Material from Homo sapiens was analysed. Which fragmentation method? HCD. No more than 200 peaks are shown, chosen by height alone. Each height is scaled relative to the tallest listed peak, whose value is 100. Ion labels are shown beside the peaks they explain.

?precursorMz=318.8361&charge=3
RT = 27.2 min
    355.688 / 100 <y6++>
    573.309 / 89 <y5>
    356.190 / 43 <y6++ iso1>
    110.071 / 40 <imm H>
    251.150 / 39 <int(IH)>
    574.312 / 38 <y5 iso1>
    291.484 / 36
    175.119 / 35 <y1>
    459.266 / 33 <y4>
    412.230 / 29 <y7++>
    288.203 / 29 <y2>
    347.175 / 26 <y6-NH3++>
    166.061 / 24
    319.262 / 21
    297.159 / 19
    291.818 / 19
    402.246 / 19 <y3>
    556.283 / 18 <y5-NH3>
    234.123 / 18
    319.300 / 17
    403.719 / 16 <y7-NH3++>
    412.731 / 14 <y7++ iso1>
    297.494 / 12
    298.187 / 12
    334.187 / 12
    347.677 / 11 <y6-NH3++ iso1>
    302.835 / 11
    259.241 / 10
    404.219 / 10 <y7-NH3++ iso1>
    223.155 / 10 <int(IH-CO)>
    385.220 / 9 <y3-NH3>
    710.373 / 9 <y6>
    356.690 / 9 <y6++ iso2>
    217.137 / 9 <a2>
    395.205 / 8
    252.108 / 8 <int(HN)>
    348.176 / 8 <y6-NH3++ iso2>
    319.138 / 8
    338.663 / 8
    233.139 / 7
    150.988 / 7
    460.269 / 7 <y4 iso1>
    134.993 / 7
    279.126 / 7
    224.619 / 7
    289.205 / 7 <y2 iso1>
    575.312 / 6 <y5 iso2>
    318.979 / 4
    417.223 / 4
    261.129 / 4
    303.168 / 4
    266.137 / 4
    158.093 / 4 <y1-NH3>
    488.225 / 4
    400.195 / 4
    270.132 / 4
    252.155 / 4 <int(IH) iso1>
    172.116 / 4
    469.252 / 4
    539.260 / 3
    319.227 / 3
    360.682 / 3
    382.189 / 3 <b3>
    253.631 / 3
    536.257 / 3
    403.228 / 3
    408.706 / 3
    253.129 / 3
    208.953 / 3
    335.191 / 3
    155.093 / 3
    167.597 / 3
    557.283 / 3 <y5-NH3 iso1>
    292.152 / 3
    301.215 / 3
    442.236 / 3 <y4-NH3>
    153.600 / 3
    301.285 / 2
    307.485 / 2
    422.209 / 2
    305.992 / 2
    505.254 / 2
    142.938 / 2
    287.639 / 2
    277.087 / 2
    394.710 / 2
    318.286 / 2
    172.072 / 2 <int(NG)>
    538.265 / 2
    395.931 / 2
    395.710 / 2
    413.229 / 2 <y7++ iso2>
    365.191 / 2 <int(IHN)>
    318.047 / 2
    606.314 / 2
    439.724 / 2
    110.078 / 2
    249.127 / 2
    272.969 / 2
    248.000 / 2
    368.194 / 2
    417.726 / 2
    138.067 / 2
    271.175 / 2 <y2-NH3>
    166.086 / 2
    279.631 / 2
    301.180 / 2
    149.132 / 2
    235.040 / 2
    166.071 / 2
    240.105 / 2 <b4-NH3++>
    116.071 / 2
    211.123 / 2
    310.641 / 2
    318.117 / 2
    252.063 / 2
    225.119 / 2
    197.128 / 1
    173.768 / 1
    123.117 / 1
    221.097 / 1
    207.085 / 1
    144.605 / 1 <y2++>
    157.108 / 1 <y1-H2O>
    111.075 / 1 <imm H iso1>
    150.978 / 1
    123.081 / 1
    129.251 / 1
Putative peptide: MIHNGNLR
Confidence: 99%
Could also be: none found
Modifications: none; Calculated mass: 953.4865 Da; Mass error: -0.1 ppm; Bonds covered: 7 of 7; Species: Homo sapiens; Neutral mass: 953.486 Da; Order not fixed by the main ion series: none